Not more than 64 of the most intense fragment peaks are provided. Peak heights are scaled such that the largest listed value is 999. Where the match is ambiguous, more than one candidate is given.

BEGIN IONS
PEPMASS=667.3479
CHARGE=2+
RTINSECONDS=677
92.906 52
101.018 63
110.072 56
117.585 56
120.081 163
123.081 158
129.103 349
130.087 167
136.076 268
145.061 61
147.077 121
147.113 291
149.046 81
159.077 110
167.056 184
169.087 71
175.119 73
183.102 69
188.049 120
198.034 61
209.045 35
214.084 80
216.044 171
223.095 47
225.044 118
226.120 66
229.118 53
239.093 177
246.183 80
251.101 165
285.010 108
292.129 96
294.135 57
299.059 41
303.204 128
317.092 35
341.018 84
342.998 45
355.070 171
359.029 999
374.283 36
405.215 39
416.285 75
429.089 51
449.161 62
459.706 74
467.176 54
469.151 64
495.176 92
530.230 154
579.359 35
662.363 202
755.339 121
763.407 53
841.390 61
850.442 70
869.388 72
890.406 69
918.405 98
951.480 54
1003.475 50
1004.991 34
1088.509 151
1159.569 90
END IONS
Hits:
1) GRDSNPQYLGVK (prob. 0.99)
Modifications: none | Chemical formula: C57H92N18O19 | Monoisotopic mass: 1332.6786 Da | Share of listed intensity explained: 29% | Cleavages seen: 6 of 11 | Organism: Nitrospira moscoviensis | Termini: one end was not made by the enzyme | Order taken from the database: G1-N5, P6-Q7
Identified fragments: y1-H2O at 129.103 | y1-NH3 at 130.087 | Imm-Y at 136.076 | y1 at 147.113 | y2 at 246.183 | y3 at 303.204 | internal QYL at 405.215 | y4 at 416.285 | b8²⁺ at 459.706 | b5 at 530.230 | b7 at 755.339 | a8 at 890.406 | b8 at 918.405 | b10 at 1088.509

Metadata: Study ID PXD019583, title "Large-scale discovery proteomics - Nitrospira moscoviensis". Origin (species): Nitrospira moscoviensis. Enzyme used for proteolysis: trypsin. Recorded on Q Exactive.